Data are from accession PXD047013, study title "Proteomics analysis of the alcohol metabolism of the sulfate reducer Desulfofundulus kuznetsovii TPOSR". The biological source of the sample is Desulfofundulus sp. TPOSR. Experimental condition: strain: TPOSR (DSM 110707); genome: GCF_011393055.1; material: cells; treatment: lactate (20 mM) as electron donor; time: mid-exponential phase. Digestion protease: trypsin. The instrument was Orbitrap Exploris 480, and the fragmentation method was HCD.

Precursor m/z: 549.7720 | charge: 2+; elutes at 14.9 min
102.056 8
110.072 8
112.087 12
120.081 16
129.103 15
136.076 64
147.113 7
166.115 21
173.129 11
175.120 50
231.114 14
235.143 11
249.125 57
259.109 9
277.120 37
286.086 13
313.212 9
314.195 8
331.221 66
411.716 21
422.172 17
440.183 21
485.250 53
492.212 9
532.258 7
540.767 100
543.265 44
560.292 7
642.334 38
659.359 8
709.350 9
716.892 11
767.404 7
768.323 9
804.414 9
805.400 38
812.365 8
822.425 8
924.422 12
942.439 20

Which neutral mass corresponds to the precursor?
It is 1097.529 Da, since (m/z − 1.00728) × 2 gives that value.

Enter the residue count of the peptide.
Its length is 8 residues.

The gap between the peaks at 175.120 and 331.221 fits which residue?
A residue mass of 156.101, that of arginine (R), matches the observed gap of 156.101.

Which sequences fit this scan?
1. EFYVNDRR | secure, 99%

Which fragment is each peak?
precursor-H2O++ = 540.767; y2 = 331.221; imm(Y) = 136.076; a2 = 249.125; y7++ = 485.250; y1 = 175.120; y4-NH3 = 543.265; y6-NH3 = 805.400; y5-NH3 = 642.334; b2 = 277.120; y6++ = 411.716; b3 = 440.183; b3-H2O = 422.172; imm(F) = 120.081; b7 = 924.422; imm(R-NH3) = 112.087; y2-H2O = 313.212; int. YVND = 492.212; b6 = 768.323; b2-H2O = 259.109; y6-H2O = 804.414; y2-NH3 = 314.195; y6 = 822.425; y5 = 659.359; a1 = 102.056; y4 = 560.292

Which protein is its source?
Pyruvate, phosphate dikinase (SAMN02745219_00017, A0A1M6A5N3, Desulfofundulus thermosubterraneus), residues 51 to 58.

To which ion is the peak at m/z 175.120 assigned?
The ion y1 gives the peak at m/z 175.120; it corresponds to the last residue (R), charge 1+.

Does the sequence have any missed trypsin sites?
Missed cleavage count: 1; located after R7.

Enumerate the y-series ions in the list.
y1, y2, y4, y5, y6 and y7.